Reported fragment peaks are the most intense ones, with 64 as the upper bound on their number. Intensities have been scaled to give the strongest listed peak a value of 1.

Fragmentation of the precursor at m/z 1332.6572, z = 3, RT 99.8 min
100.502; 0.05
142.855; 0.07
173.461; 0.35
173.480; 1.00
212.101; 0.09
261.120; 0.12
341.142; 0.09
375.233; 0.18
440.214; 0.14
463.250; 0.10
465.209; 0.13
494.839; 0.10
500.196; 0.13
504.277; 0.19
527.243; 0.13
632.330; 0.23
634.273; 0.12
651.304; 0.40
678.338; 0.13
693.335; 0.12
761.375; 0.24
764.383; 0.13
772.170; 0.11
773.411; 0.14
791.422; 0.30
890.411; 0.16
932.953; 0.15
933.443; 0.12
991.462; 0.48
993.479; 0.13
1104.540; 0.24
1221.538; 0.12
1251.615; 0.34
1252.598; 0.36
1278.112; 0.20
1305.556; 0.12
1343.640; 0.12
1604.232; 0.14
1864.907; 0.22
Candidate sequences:
#1 YSIVSQIPNPENVPYFGINPESGEIFITEEGAESLR (prob. 90%)
Mods: none
Calculated monoisotopic mass: 3994.9476 Da
Backbone bonds with an ion: 12 of 35
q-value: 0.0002
Protein: Cadherin-17-like protein (ROHU_005002, A0A498NEK9)
Neutral mass: 3994.950 Da
Stretches of unproven order: Y1-V4, S5-Q6, P8-V13, P14-I25, G31-A32, S34-R36
Fragment matches: 375.233 is y3, 504.277 is y4, 632.330 is y6, 761.375 is y7, 890.411 is y8, 991.462 is y9, 1104.540 is y10, 1251.615 is y11, 1278.112 is y23^2+, 463.250 is b4, 678.338 is b6, 791.422 is b7, 1864.907 is y34-NH3^2+, 773.411 is b7-H2O, 212.101 is PN internal, 261.120 is PY internal, 341.142 is NPE internal, 440.214 is PENV internal, 465.209 is PYFG internal, 500.196 is PESGE internal, 651.304 is PNPENV internal

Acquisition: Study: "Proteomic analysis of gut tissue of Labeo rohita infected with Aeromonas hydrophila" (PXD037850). The sample was taken from Labeo rohita. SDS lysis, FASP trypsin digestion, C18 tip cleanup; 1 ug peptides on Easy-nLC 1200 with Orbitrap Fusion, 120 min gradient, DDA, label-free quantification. Sample conditions: material: intestine tissue; treatment: vehicle (PBS injection); time: 48 hours post infection. The peptides come from proteins digested with trypsin. Instrument used: Orbitrap Fusion. Fragmentation used: HCD.